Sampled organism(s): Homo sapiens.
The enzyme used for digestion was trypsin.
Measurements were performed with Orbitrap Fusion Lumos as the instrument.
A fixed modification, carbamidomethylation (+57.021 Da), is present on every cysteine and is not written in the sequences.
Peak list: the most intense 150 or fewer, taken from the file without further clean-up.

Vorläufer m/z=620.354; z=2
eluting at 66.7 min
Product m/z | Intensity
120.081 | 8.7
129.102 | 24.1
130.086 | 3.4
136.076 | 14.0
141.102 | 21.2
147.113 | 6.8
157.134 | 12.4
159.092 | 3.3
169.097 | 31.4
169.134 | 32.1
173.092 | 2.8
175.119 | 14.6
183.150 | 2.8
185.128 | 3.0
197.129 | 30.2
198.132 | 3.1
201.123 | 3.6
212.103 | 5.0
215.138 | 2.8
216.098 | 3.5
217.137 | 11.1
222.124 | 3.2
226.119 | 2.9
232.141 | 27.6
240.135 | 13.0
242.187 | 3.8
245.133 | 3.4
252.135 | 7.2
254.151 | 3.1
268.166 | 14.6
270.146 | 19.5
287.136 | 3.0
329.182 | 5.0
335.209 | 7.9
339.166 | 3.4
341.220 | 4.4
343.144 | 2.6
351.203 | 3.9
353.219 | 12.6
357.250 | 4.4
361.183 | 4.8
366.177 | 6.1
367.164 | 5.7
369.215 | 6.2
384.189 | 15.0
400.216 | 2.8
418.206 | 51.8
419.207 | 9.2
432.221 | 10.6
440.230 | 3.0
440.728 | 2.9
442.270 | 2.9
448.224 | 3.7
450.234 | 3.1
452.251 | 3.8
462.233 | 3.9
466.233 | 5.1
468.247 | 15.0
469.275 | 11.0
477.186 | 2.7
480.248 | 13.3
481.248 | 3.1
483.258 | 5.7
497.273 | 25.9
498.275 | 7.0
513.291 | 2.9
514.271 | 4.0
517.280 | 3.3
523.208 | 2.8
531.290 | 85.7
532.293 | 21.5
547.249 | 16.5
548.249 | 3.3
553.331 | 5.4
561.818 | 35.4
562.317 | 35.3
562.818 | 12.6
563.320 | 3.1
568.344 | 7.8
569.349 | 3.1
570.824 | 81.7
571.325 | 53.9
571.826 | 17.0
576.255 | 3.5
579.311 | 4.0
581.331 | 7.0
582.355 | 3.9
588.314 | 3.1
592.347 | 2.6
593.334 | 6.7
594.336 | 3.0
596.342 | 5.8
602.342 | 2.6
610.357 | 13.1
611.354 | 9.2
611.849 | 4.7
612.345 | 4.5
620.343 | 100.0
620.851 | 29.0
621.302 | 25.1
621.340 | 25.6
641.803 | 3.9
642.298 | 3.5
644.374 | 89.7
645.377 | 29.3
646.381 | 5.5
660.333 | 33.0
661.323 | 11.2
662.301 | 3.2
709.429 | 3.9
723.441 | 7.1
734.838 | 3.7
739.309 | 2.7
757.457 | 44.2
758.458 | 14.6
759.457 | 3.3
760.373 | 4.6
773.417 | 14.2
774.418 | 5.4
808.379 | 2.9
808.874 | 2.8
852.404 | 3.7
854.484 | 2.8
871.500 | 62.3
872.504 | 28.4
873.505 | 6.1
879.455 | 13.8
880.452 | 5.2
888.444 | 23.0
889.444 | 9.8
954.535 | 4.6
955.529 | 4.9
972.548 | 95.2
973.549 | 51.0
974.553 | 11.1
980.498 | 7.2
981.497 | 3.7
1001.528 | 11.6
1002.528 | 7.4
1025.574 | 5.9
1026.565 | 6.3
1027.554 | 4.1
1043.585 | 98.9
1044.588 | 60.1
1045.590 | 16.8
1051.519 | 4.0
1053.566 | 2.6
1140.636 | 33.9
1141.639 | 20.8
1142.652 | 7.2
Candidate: VPATNLILGEGR
Conf.: 99%
Lower-ranked matches: none in contention
PTMs: none; Molecular formula: C54H94N16O17; Calculated mass: 1238.6983 Da; Cleavages seen: 11 of 11; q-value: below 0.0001; Source protein: Acyl-CoA dehydrogenase family member 11 (ACAD11, Q709F0); Location: 608-619; Neutral mass: 1238.693 Da; Order not fixed by the main ion series: none
Explained peaks:
175.119	y1
232.141	y2
361.183	y3
418.206	y4
531.290	y5
644.374	y6
757.457	y7
871.500	y8
972.548	y9
1043.585	y10
1140.636	y11
570.824	y11(2+)
197.129	b2
268.166	b3
369.215	b4
483.258	b5
596.342	b6
709.429	b7
954.535	y9-H2O
955.529	y9-NH3
1025.574	y10-H2O
1026.565	y10-NH3
513.291	y10-H2O(2+)
561.818	y11-H2O(2+)
351.203	b4-H2O
466.233	b5-NH3
579.311	b6-NH3
169.134	a2
341.220	a4
568.344	a6
141.102	internal PA-CO
169.097	internal PA
173.092	internal AT
216.098	internal TN
252.135	internal PAT-H2O
270.146	internal PAT
287.136	internal ATN
329.182	internal TNL
384.189	internal PATN
400.216	internal ATNL
442.270	internal TNLI
497.273	internal PATNL
610.357	internal PATNLI
198.132	b2 13C
419.207	y4 13C
498.275	internal PATNL 13C
532.293	y5 13C
562.317	y11-H2O(2+) 13C
562.818	y11-H2O(2+) 13C2
563.320	y11-H2O(2+) 13C3
569.349	a6 13C
571.325	y11(2+) 13C
571.826	y11(2+) 13C2
645.377	y6 13C
646.381	y6 13C2
758.458	y7 13C
759.457	y7 13C2
872.504	y8 13C
873.505	y8 13C2
973.549	y9 13C
974.553	y9 13C2
1044.588	y10 13C
1045.590	y10 13C2
1141.639	y11 13C
1142.652	y11 13C2